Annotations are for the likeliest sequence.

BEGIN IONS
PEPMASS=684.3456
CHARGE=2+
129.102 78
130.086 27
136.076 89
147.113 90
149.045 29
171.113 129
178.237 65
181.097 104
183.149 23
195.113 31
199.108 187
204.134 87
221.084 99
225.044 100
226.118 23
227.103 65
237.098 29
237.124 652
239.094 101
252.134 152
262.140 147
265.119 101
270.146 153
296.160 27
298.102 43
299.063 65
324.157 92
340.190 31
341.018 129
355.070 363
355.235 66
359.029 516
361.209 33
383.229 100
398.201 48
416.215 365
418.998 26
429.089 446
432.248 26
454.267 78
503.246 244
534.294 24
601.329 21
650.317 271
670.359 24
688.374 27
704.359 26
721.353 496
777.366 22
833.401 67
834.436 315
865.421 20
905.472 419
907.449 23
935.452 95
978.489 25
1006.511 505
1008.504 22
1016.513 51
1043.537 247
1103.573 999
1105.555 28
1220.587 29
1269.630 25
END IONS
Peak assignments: 147.113 y1 +K, 204.134 y2 +G, 416.215 y4 +PD, 503.246 y5 +S, 650.317 y6 +F, 721.353 y7 +A, 834.436 y8 +L, 905.472 y9 +A, 1006.511 y10 +T, 1103.573 y11 +P, 265.119 b2 +TY, 129.102 y1-18, 130.086 y1-17, 398.201 y4-18, 237.124 a2, 171.113 PT-28 internal, 181.097 PT-18 internal, 199.108 PT internal, 252.134 PTA-18 internal, 270.146 PTA internal, 383.229 PTAL internal, 454.267 PTALA internal, 136.076 imm Y
Candidate peptides:
  TYPTALAFSPDGK: 99%
Theoretical neutral mass: 1366.6769 Da | Error: -0.2 ppm | Share of listed intensity explained: 63% | Cleavages seen: 10 of 12 | Observed mass: 1366.677 Da | Order not fixed by the main ion series: T1-Y2, P10-D11

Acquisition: The study's record names Spodoptera frugiperda and Trichoplusia ni. Sample conditions: strain: High Five; material: cells; extract: tryptic peptides, high pH reversed-phase prefractionated; method: MaxQuant Andromeda peak list, HCD FTMS. The protein sample was treated with trypsin for digestion. Where isotope peaks gave a fragment's charge, it was converted to its singly charged m/z.